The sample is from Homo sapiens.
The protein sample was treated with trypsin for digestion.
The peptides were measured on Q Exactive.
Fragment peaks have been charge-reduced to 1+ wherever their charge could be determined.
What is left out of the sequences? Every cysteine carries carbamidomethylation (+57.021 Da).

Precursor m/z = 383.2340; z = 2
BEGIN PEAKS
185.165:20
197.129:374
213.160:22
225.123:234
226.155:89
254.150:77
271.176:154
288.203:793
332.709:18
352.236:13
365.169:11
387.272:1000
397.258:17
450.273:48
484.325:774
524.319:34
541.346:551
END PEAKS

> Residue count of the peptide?
Residue count: 7.

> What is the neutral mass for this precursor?
With 1.00728 as the proton mass, (m/z − 1.00728) × 2 = 764.453 Da.

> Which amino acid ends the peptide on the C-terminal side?
Arginine (R)

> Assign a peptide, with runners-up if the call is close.
[-17.0265]-QLGPVLR
Confidence in the match: 98%
Could also be: none close

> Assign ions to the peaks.
y3 387.27 | y2 288.20 | y4 484.33 | y5 541.35 | a2 197.13 | b2 225.12 | y5 2+ 271.18 | a3 254.15 | y5-NH3 524.32 | internal VL 213.16 | internal VL-CO 185.17